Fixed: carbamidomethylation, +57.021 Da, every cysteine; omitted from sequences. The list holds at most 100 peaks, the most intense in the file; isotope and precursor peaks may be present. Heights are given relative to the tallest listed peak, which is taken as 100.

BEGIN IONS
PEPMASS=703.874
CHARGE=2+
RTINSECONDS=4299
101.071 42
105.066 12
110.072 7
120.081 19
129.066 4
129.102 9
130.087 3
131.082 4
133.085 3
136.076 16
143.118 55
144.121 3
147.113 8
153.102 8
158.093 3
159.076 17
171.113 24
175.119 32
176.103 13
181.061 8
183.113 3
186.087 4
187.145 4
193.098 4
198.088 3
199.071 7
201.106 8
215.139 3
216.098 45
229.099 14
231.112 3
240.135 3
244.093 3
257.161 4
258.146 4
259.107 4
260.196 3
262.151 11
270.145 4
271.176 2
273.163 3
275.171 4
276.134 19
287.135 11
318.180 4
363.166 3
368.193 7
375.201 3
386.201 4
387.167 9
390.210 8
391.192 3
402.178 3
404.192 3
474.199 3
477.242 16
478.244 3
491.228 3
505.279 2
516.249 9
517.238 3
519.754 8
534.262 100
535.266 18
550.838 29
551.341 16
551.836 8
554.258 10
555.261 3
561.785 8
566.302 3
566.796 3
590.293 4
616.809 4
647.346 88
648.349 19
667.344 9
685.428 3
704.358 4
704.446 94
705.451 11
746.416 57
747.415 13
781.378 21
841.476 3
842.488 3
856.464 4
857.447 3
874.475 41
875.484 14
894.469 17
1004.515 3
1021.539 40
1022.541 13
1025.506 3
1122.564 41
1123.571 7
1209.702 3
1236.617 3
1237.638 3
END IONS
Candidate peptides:
1) GISQFQVLGSQSR - 99%
Modified residues: none
Monoisotopic mass: 1405.7314 Da
Explained intensity: 59%
Species: Homo sapiens
Neutral mass: 1405.733 Da
Order taken from the database: G1-I2
Marked peaks: [(175.119, "y1"), (262.151, "y2"), (390.210, "y3"), (477.242, "y4"), (534.262, "y5"), (647.346, "y6"), (746.416, "y7"), (874.475, "y8"), (1021.539, "y9"), (171.113, "b2"), (258.146, "b3"), (386.201, "b4"), (158.093, "y1-NH3"), (517.238, "y5-NH3"), (857.447, "y8-NH3"), (1004.515, "y9-NH3"), (566.302, "y10-H2O++"), (566.796, "y10-NH3++"), (153.102, "b2-H2O"), (240.135, "b3-H2O"), (368.193, "b4-H2O"), (516.249, "b5-NH3"), (856.464, "b8-NH3"), (143.118, "a2"), (198.088, "internal SQ-H2O"), (216.098, "internal SQ"), (276.134, "internal QF"), (363.166, "internal SQF"), (375.201, "internal FQV"), (404.192, "internal QFQ"), (491.228, "internal SQFQ"), (101.071, "immonium Q"), (120.081, "immonium F"), (144.121, "a2 isotope"), (478.244, "y4 isotope"), (535.266, "y5 isotope"), (648.349, "y6 isotope"), (747.415, "y7 isotope"), (875.484, "y8 isotope"), (1022.541, "y9 isotope")]

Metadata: Taxonomy: Homo sapiens. The proteins had been digested by trypsin. Spectra were acquired by HCD fragmentation.